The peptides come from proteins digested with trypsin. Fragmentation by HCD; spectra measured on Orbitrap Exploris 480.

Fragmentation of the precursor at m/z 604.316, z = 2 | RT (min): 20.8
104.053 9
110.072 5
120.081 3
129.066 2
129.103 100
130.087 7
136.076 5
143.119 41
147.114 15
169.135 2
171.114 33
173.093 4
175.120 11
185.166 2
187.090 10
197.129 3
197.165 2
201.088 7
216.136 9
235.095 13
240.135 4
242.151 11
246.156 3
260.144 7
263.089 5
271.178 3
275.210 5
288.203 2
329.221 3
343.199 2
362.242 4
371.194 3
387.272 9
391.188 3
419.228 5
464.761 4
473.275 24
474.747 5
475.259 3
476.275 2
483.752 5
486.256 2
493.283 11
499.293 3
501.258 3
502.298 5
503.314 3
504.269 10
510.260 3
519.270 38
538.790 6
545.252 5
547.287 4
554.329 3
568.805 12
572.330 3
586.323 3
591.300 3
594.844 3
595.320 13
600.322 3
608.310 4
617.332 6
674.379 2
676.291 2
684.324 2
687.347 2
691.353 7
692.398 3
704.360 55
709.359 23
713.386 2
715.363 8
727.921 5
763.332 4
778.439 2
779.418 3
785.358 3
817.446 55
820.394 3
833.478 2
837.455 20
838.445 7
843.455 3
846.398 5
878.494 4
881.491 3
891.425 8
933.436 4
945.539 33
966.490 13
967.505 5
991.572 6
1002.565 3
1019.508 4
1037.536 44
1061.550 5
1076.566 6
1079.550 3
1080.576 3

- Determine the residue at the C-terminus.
  R = arginine.

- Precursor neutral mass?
  Taking the proton mass 1.00728 off the m/z and then multiplying by 2 gives 1206.617 Da.

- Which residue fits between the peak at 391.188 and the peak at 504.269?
  The gap equals 113.081 and corresponds to leucine or isoleucine (L/I), which has a residue mass of 113.084.

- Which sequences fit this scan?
  MMKISDDVLR
Assignment confidence: 0.99

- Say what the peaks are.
  104.053 M immonium, 175.120 y(1), 235.095 a(2), 263.089 b(2), 271.178 y(2)-NH3, 288.203 y(2), 329.221 int. KIS, 387.272 y(3), 391.188 b(3), 464.761 y(8)-NH3++, 473.275 y(8)++, 476.275 a(4), 486.256 b(4)-H2O, 502.298 y(4), 504.269 b(4), 538.790 y(9)++, 591.300 b(5), 617.332 y(5), 704.360 y(6), 817.446 y(7), 945.539 y(8), 1076.566 y(9)

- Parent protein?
  Small ribosomal subunit protein bS6 (rpsF, A0A8S0X354), residues 78 to 87.